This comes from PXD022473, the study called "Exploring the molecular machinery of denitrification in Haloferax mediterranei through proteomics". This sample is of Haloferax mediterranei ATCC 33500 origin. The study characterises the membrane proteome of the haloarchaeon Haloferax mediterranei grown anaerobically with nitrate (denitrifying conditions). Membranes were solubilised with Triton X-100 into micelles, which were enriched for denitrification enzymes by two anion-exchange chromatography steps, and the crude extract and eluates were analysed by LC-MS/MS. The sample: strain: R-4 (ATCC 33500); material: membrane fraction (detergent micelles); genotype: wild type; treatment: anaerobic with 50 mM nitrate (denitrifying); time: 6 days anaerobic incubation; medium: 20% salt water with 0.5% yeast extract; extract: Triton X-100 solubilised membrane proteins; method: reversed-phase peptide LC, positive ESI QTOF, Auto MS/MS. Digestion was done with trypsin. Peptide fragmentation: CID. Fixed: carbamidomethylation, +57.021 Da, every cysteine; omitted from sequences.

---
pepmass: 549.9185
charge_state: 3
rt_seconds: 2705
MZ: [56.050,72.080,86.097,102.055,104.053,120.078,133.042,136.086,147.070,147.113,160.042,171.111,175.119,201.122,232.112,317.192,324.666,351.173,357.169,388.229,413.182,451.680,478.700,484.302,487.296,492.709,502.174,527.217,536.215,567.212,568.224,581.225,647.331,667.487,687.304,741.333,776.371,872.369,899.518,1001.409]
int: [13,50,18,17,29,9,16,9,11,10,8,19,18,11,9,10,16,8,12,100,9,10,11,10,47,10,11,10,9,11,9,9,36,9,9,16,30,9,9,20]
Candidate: FQNHDVMECVAAAR
Confidence: firm
Alternatives: none in contention
PTMs: only the fixed ones | Theoretical neutral mass: 1646.7293 Da | Intensity explained: 64% | Bond coverage: 7 of 13 | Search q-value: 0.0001 | Source protein: ABC transporter substrate-binding protein (livK, I3R5L9)
Peak labels: [(72.080, "imm V"), (102.055, "imm E"), (104.053, "imm M"), (120.078, "imm F"), (133.042, "imm C(cam)"), (171.111, "internal-VA"), (175.119, "y1"), (317.192, "y3"), (388.229, "y4"), (487.296, "y5"), (581.225, "b9 2+"), (647.331, "y6"), (741.333, "b6"), (776.371, "y7"), (872.369, "b7"), (1001.409, "b8")]